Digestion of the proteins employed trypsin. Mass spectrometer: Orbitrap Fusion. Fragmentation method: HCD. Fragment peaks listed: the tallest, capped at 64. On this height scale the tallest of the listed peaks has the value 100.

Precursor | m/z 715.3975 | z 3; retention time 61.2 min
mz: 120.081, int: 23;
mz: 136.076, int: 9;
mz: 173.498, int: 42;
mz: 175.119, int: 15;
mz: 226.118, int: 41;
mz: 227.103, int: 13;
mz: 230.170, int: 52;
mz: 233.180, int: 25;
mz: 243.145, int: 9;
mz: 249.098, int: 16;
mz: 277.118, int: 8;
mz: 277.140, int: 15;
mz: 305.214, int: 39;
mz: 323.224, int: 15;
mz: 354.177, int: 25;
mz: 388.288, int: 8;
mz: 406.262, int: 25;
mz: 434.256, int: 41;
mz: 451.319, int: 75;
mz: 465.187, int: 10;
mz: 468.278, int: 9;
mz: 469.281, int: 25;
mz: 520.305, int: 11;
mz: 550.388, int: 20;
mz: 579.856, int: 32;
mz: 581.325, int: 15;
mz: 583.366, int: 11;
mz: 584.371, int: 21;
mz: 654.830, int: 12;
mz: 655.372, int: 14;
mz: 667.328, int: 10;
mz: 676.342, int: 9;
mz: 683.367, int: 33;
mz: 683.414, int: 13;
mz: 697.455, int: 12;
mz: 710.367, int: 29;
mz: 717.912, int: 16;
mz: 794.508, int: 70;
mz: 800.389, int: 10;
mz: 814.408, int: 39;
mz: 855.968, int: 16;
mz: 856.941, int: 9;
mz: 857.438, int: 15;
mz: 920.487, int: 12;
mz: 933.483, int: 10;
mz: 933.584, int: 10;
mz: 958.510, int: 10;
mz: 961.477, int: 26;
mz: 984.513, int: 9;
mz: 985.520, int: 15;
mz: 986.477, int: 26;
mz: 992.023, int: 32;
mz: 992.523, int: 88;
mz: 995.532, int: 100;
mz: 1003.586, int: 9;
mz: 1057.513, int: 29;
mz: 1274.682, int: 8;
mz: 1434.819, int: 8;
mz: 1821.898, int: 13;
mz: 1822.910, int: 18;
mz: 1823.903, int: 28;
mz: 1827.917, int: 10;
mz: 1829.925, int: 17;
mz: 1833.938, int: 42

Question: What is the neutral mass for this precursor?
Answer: 2143.171 Da. Working: subtract the proton mass 1.00728 from the m/z, then multiply by 3.

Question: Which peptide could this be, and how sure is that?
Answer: [+304.2071]-EFEFEAHRPFVK[+304.2071]
Reliability: 99%
Other possibilities: none

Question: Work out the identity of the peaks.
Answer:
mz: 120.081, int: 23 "immonium F";
mz: 136.076, int: 9 "none";
mz: 173.498, int: 42 "none";
mz: 175.119, int: 15 "none";
mz: 226.118, int: 41 "none";
mz: 227.103, int: 13 "none";
mz: 230.170, int: 52 "none";
mz: 233.180, int: 25 "none";
mz: 243.145, int: 9 "none";
mz: 249.098, int: 16 "none";
mz: 277.118, int: 8 "none";
mz: 277.140, int: 15 "none";
mz: 305.214, int: 39 "whole tag";
mz: 323.224, int: 15 "none";
mz: 354.177, int: 25 "none";
mz: 388.288, int: 8 "none";
mz: 406.262, int: 25 "a1";
mz: 434.256, int: 41 "b1";
mz: 451.319, int: 75 "y1";
mz: 465.187, int: 10 "none";
mz: 468.278, int: 9 "none";
mz: 469.281, int: 25 "none";
mz: 520.305, int: 11 "none";
mz: 550.388, int: 20 "y2";
mz: 579.856, int: 32 "y7^2";
mz: 581.325, int: 15 "b2";
mz: 583.366, int: 11 "none";
mz: 584.371, int: 21 "none";
mz: 654.830, int: 12 "none";
mz: 655.372, int: 14 "none";
mz: 667.328, int: 10 "b8-NH3^2";
mz: 676.342, int: 9 "none";
mz: 683.367, int: 33 "none";
mz: 683.414, int: 13 "none";
mz: 697.455, int: 12 "y3";
mz: 710.367, int: 29 "b3";
mz: 717.912, int: 16 "y9^2";
mz: 794.508, int: 70 "y4";
mz: 800.389, int: 10 "none";
mz: 814.408, int: 39 "none";
mz: 855.968, int: 16 "y11^2";
mz: 856.941, int: 9 "none";
mz: 857.438, int: 15 "b4";
mz: 920.487, int: 12 "none";
mz: 933.483, int: 10 "none";
mz: 933.584, int: 10 "y5-NH3";
mz: 958.510, int: 10 "none";
mz: 961.477, int: 26 "none";
mz: 984.513, int: 9 "none";
mz: 985.520, int: 15 "none";
mz: 986.477, int: 26 "b5";
mz: 992.023, int: 32 "none";
mz: 992.523, int: 88 "none";
mz: 995.532, int: 100 "none";
mz: 1003.586, int: 9 "none";
mz: 1057.513, int: 29 "b6";
mz: 1274.682, int: 8 "none";
mz: 1434.819, int: 8 "y9";
mz: 1821.898, int: 13 "none";
mz: 1822.910, int: 18 "none";
mz: 1823.903, int: 28 "none";
mz: 1827.917, int: 10 "none";
mz: 1829.925, int: 17 "none";
mz: 1833.938, int: 42 "none"

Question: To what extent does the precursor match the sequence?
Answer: The calculated m/z is 715.3977, so the error is -0.2 ppm.

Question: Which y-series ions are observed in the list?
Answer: y1, y2, y3, y4, y7, y9 and y11.

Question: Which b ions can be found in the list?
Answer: b1, b2, b3, b4, b5 and b6.

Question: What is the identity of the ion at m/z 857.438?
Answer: m/z 857.438 = b4; the first 4 residues (EFEF), charge 1+.